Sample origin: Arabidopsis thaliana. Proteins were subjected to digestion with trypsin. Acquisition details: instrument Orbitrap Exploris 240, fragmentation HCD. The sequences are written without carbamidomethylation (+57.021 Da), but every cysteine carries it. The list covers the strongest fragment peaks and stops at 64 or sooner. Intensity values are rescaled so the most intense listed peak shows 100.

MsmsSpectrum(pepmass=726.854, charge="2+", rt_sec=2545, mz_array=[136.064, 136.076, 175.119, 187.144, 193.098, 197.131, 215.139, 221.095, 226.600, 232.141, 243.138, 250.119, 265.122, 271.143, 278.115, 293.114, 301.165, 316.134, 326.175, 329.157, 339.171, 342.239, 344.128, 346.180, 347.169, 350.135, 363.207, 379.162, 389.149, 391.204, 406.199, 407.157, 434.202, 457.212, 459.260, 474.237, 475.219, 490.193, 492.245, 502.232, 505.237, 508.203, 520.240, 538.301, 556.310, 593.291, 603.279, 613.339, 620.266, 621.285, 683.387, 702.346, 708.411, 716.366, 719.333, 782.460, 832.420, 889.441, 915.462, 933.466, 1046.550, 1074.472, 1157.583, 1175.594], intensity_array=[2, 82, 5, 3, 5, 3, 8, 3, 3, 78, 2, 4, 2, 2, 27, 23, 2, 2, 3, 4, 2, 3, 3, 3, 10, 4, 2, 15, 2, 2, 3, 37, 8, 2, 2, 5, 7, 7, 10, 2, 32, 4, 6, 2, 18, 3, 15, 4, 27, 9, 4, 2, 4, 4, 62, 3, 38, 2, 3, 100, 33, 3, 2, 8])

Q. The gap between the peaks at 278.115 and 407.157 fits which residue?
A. The spacing comes out at 129.042. That corresponds to glutamate (E), residue mass 129.043.

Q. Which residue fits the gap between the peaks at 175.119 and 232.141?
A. The gap amounts to 57.022; the matching residue is glycine (G) at residue mass 57.021.

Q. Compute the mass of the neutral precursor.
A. Take the m/z, subtract 1.00728, multiply what remains by 2, and you get 1451.693 Da.

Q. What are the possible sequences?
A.
#1 GGYEITIVDASN(deam)GR - almost certain

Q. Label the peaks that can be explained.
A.
mz,ion
175.119,y1
232.141,y2
347.169,y3
434.202,y4
505.237,y5
620.266,y6
719.333,y7
832.420,y8
933.466,y9
1046.550,y10
1175.594,y11
278.115,b3
407.157,b4
520.240,b5
621.285,b6
329.157,y3-H2O
915.462,y9-H2O
1157.583,y11-H2O
389.149,b4-H2O
502.232,b5-H2O
603.279,b6-H2O
716.366,b7-H2O
250.119,a3
379.162,a4
492.245,a5
593.291,a6
187.144,int(IT-CO)
193.098,int(GY-CO)
197.131,int(IT-H2O)
215.139,int(IT)
221.095,int(GY)
293.114,int(YE)
350.135,int(GYE)
406.199,int(YEI)
136.076,immonium Y